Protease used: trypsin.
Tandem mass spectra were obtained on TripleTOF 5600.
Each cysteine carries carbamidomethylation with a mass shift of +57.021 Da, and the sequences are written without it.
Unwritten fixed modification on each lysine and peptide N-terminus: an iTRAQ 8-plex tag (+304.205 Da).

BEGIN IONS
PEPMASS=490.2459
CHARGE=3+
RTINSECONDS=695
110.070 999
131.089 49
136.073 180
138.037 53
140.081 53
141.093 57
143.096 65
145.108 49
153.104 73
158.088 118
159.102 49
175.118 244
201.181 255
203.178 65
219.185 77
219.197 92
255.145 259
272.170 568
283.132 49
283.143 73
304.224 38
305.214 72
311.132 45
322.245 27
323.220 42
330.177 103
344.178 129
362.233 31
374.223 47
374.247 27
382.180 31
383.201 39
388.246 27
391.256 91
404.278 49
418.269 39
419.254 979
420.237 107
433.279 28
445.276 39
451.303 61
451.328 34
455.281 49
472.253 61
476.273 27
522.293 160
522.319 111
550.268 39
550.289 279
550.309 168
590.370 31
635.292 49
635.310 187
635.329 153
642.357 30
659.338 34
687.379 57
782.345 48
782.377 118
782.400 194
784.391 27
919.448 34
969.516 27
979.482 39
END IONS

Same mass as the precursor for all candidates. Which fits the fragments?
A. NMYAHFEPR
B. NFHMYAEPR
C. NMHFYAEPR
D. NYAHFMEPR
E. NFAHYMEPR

C
The b and y ion matches total 6 for A, 5 for B, 9 for C, 3 for D and 3 for E.

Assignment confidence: 99%
Peaks accounted for:
mz,ion
110.070,imm H
136.073,imm Y
158.088,y1-NH3
175.118,y1
255.145,y2-NH3
272.170,y2
344.178,b3^2
383.201,y3-H2O
391.256,a1
419.254,b1
472.253,y4
522.293,a2
550.289,b2
635.310,y5
782.377,y6
919.448,y7
979.482,b5-H2O